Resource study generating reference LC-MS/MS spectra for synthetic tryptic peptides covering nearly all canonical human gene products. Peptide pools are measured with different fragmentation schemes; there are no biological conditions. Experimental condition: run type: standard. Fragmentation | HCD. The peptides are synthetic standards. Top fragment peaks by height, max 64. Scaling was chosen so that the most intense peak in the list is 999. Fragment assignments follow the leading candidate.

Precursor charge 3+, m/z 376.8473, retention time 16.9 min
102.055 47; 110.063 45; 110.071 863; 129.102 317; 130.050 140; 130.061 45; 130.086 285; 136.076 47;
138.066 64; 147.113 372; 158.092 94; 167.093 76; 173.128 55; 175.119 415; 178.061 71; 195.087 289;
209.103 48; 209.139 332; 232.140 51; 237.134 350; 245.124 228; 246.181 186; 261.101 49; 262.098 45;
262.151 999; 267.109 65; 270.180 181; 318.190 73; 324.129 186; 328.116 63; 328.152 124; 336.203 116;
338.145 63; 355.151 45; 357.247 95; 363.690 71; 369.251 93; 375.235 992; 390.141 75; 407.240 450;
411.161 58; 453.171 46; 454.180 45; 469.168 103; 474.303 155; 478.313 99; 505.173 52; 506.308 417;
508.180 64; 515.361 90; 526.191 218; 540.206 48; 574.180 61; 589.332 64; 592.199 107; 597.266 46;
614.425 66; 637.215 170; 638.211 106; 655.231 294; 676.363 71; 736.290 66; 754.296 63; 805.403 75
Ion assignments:
175.12  y1 +R
262.15  y2 +S
375.24  y3 +I
474.30  y4 +V
589.33  y5 +D
676.36  y6 +S
805.40  y7 +E
324.13  b3 +EGH
453.17  b4 +E
540.21  b5 +S
655.23  b6 +D
328.12  b6^2
754.30  b7 +V
158.09  y1-17
245.12  y2-17
637.22  b6-18
736.29  b7-18
102.06  a1
167.09  internal GH-28
195.09  internal GH
267.11  internal HE
411.16  internal GHES
469.17  internal HESD
110.07  immonium H
Suggested sequence: EGHESDVISR
Probability correct: 99%
Other candidates: none in contention
Mods: none | Molecular formula: C45H73N15O19 | Theoretical neutral mass: 1127.5207 Da | Mass error: -0.6 ppm | Share of listed intensity explained: 51%